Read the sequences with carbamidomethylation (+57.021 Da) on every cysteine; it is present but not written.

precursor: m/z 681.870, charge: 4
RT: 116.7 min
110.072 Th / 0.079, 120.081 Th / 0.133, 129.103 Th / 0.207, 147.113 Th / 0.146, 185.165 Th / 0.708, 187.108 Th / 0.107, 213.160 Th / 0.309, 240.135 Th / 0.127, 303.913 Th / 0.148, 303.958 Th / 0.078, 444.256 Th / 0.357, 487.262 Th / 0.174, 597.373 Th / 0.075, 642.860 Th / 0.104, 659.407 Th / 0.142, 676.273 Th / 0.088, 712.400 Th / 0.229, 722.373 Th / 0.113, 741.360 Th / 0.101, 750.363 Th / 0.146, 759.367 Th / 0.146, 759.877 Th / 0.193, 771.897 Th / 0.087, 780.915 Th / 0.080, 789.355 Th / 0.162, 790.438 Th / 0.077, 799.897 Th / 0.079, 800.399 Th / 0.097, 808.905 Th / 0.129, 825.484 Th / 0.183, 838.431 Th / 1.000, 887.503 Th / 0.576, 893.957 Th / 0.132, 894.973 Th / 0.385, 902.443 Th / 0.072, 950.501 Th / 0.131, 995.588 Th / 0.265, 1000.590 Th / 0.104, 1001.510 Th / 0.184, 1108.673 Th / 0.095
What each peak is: 147.11 -> y(1) +K | 597.37 -> y(5) | 712.40 -> y(6) +D | 825.48 -> y(7) +L | 995.59 -> y(9) +GL | 1108.67 -> y(10) +L | 759.37 -> b(13)(2+) | 808.91 -> b(14)(2+) +V | 893.96 -> b(16)(2+) +LG | 950.50 -> b(17)(2+) +L | 129.10 -> y(1)-18 | 240.14 -> b(2)-18 | 750.36 -> b(13)-18(2+) | 799.90 -> b(14)-18(2+) | 110.07 -> imm H | 800.40 -> b(14)-18(2+) M+1
Leading candidate: EKVETELRGVCDTVLGLLDSHLIK
Match confidence: 0.90
Close rivals: n/a
Modifications: only the fixed ones | Elemental formula: C118H202N32O39S | Matched intensity: 29% | Cleavages seen: 8 of 23 | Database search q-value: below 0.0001 | Taxon: Mus musculus

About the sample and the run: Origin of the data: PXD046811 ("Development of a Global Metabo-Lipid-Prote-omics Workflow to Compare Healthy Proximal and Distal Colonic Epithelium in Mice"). Sample species: Mus musculus. The sample: genotype: wild type; health: healthy. Proteins were proteolysed with trypsin. Fragment spectra were generated by HCD and measured on Q Exactive HF-X.